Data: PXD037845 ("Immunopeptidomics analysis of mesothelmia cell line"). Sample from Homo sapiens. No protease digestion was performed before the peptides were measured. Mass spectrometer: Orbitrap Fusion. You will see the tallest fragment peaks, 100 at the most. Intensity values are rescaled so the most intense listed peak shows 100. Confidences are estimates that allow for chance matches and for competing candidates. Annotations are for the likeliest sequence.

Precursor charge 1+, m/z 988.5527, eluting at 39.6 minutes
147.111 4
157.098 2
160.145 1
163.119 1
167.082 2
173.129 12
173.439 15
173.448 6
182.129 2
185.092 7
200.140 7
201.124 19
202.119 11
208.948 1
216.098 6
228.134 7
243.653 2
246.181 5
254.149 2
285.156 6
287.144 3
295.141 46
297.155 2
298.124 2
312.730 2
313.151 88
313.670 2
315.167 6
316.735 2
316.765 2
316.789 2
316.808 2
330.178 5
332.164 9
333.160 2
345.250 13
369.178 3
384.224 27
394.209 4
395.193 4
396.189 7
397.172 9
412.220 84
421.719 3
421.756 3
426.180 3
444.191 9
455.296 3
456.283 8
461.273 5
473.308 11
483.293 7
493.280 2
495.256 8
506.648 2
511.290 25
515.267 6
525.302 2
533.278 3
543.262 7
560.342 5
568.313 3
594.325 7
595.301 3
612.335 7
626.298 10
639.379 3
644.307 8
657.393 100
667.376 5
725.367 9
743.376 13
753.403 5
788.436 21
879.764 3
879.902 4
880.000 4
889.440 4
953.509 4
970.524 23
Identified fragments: 147.111 [y_1 +K], 246.181 [y_2 +V], 345.250 [y_3 +V], 473.308 [y_4 +Q], 560.342 [y_5 +S], 657.393 [y_6 +P], 788.436 [y_7 +M], 201.124 [b_2 +SL], 332.164 [b_3 +M], 644.307 [b_6 +PSQ], 743.376 [b_7 +V], 455.296 [y_4-18], 456.283 [y_4-17], 639.379 [y_6-18], 626.298 [b_6-18], 725.367 [b_7-18], 173.129 [a_2], 295.141 [internal-PSQ-18], 297.155 [internal-SQV-18], 313.151 [internal-PSQ], 315.167 [internal-SQV], 412.220 [internal-PSQV], 444.191 [internal-MPSQ], 511.290 [internal-PSQVV]
Ranking:
- SLMPSQVVK (confident, 99%)
Mods: none
Formula: C43H77N11O13S
Calculated monoisotopic mass: 987.5423 Da
Share of listed intensity explained: 65%
Bonds covered: 7 of 8
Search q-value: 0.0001
From protein: EH domain-containing protein 1 (EHD1, Q9H4M9)
Position in protein: 402-410
Neutral mass: 987.545 Da
Stretches of unproven order: S1-L2